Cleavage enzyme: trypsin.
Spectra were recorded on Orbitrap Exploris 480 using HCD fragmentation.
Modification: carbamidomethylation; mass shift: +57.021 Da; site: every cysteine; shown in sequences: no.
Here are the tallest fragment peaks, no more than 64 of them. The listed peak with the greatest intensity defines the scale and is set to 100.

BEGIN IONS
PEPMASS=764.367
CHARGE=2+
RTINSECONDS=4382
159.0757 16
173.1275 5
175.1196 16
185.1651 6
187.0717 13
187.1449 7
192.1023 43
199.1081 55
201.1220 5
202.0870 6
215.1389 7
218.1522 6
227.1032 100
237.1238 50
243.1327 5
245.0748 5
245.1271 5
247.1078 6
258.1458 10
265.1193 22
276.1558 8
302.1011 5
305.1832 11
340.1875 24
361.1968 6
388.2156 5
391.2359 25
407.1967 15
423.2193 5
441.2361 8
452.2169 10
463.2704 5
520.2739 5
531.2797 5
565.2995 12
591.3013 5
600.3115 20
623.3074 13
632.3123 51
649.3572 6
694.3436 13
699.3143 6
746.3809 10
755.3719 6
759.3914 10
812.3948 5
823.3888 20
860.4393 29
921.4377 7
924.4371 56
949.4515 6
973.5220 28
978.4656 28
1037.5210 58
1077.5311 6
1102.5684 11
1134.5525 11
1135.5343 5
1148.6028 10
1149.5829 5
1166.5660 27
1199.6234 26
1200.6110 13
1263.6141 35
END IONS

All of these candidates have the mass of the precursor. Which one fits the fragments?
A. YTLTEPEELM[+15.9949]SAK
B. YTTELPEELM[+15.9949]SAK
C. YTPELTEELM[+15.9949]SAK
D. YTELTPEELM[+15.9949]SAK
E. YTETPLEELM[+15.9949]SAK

Best fit: C
The matched b and y ions number 9 for A, 9 for B, 12 for C, 10 for D and 10 for E.

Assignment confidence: 0.99
Fragment assignments:
201.12	y2-17
218.15	y2
237.12	a2
247.11	b2-18
265.12	b2
305.18	y3
340.19	internal-PEL
441.24	internal-TPEL
452.22	y4
565.30	y5
600.31	y11-64(2+)
623.31	y11-18(2+)
632.31	y11(2+)
694.34	y6
759.39	y7-64
823.39	y7
860.44	y8-64
924.44	y8
973.52	y9-64
1037.52	y9
1102.57	y10-64
1166.57	y10
1199.62	y11-64
1263.61	y11